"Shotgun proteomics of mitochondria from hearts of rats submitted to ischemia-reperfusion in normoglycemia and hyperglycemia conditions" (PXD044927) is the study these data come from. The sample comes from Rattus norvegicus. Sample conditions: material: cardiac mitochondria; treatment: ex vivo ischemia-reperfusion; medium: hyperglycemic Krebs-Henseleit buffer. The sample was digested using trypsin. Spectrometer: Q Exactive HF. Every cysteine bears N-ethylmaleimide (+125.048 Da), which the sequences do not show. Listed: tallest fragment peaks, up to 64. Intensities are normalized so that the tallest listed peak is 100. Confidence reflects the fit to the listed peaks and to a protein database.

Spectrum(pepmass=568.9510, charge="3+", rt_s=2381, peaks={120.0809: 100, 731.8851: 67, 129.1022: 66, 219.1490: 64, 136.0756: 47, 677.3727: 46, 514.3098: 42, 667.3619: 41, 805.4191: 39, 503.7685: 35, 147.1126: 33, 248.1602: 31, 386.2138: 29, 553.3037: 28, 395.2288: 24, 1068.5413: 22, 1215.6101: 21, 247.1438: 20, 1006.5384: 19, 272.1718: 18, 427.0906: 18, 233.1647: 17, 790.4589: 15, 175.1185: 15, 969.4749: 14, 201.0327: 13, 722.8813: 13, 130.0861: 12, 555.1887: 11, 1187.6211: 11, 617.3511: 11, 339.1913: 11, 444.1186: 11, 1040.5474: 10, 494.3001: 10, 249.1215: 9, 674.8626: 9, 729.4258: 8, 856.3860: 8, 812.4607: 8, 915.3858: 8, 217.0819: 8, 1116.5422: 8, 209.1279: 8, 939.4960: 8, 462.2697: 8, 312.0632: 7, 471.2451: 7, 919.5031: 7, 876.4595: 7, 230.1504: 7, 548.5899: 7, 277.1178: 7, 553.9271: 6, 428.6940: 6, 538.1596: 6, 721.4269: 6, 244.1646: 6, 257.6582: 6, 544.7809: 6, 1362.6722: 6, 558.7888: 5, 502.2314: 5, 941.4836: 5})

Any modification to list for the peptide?
None to report.

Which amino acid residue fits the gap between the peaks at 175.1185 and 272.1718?
Subtraction gives 97.0533, which matches the residue mass of proline (P) (97.0528).

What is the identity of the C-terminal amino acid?
R = arginine.

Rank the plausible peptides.
CQDKVSELYKNPR, 99%

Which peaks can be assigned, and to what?
m/z 175.1185: y1
m/z 272.1718: y2
m/z 386.2138: y3
m/z 514.3098: y4
m/z 257.6582: y4 2+
m/z 677.3727: y5
m/z 339.1913: y5 2+
m/z 790.4589: y6
m/z 919.5031: y7
m/z 1006.5384: y8
m/z 503.7685: y8 2+
m/z 553.3037: y9 2+
m/z 617.3511: y10 2+
m/z 674.8626: y11 2+
m/z 915.3858: b7
m/z 136.0756: imm(Y)

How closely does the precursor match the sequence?
The calculated m/z is 568.9506, so the error is +0.6 ppm.

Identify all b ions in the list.
b7.